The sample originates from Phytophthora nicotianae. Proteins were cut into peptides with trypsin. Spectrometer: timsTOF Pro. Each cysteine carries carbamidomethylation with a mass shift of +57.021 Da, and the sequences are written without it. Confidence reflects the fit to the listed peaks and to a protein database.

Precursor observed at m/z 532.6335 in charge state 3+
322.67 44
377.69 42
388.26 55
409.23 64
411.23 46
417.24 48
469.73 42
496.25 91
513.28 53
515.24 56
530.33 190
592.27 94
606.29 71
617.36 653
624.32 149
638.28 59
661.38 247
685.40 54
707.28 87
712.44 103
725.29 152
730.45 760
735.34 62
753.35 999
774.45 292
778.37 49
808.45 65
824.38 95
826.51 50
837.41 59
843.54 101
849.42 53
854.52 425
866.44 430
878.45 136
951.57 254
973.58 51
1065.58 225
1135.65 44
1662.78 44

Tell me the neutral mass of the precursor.
The m/z less the proton mass (1.00728), all multiplied by 3, is 1594.879 Da.

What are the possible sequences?
THGISQEILSAALQK, probability 0.99

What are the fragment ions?
y3 388.26, y5 530.33, y6 617.36, y7 730.45, y8 843.54, b4 409.23, b5 496.25, b6 624.32, b7 753.35, b8 866.44, y7-H2O 712.44, y8-NH3 826.51, b7-H2O 735.34, b8-NH3 849.42